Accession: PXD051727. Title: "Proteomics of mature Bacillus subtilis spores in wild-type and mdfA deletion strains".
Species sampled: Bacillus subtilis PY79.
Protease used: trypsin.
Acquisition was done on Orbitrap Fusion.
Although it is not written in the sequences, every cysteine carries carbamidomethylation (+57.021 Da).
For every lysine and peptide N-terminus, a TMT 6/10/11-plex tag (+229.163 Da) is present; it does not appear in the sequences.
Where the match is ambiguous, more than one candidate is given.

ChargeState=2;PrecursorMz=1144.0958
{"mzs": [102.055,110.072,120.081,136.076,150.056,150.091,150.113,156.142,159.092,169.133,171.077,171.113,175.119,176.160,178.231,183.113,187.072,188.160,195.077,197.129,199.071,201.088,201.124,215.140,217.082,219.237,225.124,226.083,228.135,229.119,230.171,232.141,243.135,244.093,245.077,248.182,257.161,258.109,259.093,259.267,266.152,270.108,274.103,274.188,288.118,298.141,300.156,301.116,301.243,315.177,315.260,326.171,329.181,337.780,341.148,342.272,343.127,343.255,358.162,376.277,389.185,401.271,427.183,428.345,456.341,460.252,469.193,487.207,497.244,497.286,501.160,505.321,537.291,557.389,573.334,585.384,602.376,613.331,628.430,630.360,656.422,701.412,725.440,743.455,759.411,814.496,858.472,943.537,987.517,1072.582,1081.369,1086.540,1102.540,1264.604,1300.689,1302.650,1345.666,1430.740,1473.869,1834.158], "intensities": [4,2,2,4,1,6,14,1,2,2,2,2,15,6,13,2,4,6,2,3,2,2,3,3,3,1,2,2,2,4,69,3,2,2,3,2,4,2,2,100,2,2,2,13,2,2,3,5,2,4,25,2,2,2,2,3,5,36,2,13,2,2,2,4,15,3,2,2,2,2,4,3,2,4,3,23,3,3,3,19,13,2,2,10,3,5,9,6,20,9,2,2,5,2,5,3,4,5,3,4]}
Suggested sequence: IIEASAEELDEVEGIGEVR
ID confidence: 99%
PTMs: only the fixed ones; Molecular formula: C95[13C]4H164N23[15N]O37; Precursor mass error: -1.0 ppm; Matched intensity: 52%; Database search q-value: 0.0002; Order not fixed by the main ion series: G16-E17
Annotated peaks: y1 = 175.119, y2 = 274.188, y4 = 460.252, y5 = 573.334, y6 = 630.360, y7 = 759.411, y8 = 858.472, y9 = 987.517, y10 = 1102.540, b1 = 343.255, b2 = 456.341, b3 = 585.384, b4 = 656.422, b5 = 743.455, b6 = 814.496, b7 = 943.537, b8 = 1072.582, b10 = 1300.689, y2-NH3 = 257.161, y6-NH3 = 613.331, b5-H2O = 725.440, a1 = 315.260, a2 = 428.345, a3 = 557.389, a4 = 628.430, GIG internal = 228.135, EAS-H2O internal = 270.108, EAS internal = 288.118, EGI internal = 300.156, ELD internal = 358.162, EELD internal = 487.207, E immonium = 102.055, tag ion = 230.171